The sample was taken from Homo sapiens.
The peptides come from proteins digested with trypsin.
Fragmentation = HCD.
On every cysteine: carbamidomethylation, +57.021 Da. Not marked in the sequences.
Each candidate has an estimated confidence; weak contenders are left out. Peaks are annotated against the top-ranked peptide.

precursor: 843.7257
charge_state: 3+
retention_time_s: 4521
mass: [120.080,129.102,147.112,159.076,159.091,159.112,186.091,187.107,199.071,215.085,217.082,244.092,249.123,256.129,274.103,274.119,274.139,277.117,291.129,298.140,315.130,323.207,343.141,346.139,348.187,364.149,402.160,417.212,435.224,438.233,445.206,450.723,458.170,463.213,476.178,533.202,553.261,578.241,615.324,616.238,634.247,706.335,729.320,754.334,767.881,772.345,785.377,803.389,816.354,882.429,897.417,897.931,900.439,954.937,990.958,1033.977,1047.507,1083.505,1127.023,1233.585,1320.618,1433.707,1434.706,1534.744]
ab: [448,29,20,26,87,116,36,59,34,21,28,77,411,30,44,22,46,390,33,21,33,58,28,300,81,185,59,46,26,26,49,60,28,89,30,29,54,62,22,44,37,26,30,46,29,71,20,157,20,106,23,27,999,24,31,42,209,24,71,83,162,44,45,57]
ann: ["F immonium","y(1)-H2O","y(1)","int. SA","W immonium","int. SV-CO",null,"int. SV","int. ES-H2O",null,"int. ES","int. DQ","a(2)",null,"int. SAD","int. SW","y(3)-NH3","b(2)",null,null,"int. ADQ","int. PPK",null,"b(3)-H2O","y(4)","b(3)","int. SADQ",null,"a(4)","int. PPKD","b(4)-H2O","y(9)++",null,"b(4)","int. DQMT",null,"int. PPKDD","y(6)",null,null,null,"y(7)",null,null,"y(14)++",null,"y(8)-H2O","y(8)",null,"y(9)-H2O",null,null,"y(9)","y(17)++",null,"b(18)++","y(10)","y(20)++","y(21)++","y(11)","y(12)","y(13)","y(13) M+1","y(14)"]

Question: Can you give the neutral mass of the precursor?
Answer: 2528.155 Da, obtained as 3 × (m/z − 1.00728).

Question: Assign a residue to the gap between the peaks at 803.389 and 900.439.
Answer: Taking the difference yields 97.050, in agreement with proline (P), residue mass 97.053.

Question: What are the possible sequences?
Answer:
- FESVSADQMTLSWFPPKDDGGSK, 0.99